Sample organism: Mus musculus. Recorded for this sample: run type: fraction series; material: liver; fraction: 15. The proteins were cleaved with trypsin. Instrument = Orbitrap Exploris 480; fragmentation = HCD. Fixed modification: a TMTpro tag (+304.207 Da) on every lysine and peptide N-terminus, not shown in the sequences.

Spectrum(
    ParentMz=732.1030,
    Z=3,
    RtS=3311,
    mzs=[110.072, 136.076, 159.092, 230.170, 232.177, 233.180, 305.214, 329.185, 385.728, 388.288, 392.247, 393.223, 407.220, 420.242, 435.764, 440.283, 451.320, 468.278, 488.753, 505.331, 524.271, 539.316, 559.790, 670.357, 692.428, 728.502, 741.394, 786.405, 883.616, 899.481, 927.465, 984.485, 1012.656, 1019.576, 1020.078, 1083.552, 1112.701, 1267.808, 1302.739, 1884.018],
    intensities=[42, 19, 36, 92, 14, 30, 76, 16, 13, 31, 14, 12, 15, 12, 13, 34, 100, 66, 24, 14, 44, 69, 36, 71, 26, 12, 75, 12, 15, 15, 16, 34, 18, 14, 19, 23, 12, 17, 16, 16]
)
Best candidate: YAMAWGVVEKK [0.99]
Modifications: only the fixed ones; Chemical formula: C84[13C]21H167N17[15N]6O24S; Mass error: +3.2 ppm; Measured neutral mass: 2193.287 Da
Peak annotations:
- Y immonium, 136.076
- W immonium, 159.092
- whole tag, 305.214
- a1, 440.283
- y1, 451.320
- b1, 468.278
- b2, 539.316
- b3, 670.357
- b4, 741.394
- y2, 883.616
- b5, 927.465
- b6, 984.485
- y3, 1012.656
- b7, 1083.552
- y6, 1267.808